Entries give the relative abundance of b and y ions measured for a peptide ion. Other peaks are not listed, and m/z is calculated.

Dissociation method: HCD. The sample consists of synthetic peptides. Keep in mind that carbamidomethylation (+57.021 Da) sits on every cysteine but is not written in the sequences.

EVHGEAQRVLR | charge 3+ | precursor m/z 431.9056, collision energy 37
175.12 25 y1
288.20 7 y2
366.18 2 b3
371.74 19 y6^2
387.27 11 y3
436.26 6 y7^2
464.77 100 y8^2
533.30 34 y9^2
928.53 2 y8

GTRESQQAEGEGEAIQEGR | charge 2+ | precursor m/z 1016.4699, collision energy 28
175.12 14 y1
232.14 88 y2
315.18 19 b3
361.18 17 y3
444.22 14 b4
489.24 26 y4
659.31 17 b6
673.36 67 y6
858.41 26 b8
859.43 74 y8
987.45 88 b9
988.47 33 y9
1045.49 100 y10
1173.51 52 b11
1174.53 45 y11
1245.57 31 y12
1359.58 48 b13
1543.70 21 b15
1588.72 21 y15
1800.80 64 b17

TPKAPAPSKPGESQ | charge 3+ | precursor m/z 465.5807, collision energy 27
147.08 28 y1
199.11 5 b2
234.11 16 y2
248.15 53 b5^2
283.67 24 b6^2
327.20 11 b3
332.19 8 b7^2
375.71 2 b8^2
398.24 53 b4
415.21 100 y8^2
439.76 1 b9^2
495.29 7 b5
517.23 36 y5
566.33 100 b6
581.32 11 b12^2
598.82 2 y12^2
624.83 23 b13^2
645.32 8 y6
647.34 4 y13^2
663.38 1 b7
732.35 28 y7
750.41 6 b8
829.41 42 y8
878.51 2 b9
900.44 1 y9

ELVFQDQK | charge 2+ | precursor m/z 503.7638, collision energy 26
147.11 4 y1
243.13 28 b2
275.17 13 y2
333.17 11 y5^2
342.20 4 b3
382.70 12 y6^2
390.20 17 y3
518.26 33 y4
665.33 100 y5
764.39 53 y6
877.48 2 y7

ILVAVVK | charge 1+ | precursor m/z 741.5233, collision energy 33
147.11 17 y1
227.18 46 b2
246.18 24 y2
326.24 51 b3
345.25 23 y3
397.28 100 b4
416.29 34 y4
496.35 47 b5
515.36 18 y5
595.42 6 b6
628.44 3 y6

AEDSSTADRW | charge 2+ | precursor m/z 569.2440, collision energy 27
201.09 54 b2
205.10 4 y1
316.11 23 b3
361.20 7 y2
403.15 8 b4
469.20 1 y8^2
476.23 11 y3
490.18 2 b5
533.73 2 y9^2
547.26 23 y4
591.23 1 b6
648.31 36 y5
735.34 38 y6
822.37 38 y7
933.39 6 b9
937.40 100 y8
1066.44 2 y9